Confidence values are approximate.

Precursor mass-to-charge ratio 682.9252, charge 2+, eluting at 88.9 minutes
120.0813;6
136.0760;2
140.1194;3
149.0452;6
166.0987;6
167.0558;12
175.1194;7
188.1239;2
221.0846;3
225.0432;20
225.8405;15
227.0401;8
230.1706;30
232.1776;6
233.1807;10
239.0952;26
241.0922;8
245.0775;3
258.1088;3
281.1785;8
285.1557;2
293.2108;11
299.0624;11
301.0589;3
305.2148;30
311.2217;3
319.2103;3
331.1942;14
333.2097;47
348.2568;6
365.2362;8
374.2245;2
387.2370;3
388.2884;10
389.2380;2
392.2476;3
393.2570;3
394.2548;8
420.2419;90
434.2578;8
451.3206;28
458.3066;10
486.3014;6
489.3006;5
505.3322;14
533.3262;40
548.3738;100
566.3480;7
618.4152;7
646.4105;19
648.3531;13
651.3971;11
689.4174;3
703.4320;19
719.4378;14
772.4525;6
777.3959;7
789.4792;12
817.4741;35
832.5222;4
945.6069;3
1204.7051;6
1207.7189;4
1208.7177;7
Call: [+304.2071]-DLLGNPK[+304.2071]
Probability: 75%
Competing matches: [+304.2071]-DILGNPK[+304.2071] [20%]
Assignments (top candidate):
285.1557 int LGN
305.2148 whole tag
392.2476 a1
420.2419 b1
451.3206 y1
505.3322 a2
533.3262 b2
548.3738 y2
618.4152 a3
646.4105 b3
703.4320 b4
719.4378 y4
789.4792 a5
817.4741 b5
832.5222 y5
945.6069 y6

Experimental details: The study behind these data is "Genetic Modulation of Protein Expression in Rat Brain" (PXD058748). Organism: Rattus norvegicus. Sample details: material: whole brain. Proteins were proteolysed with trypsin. Acquired on Orbitrap Fusion with HCD.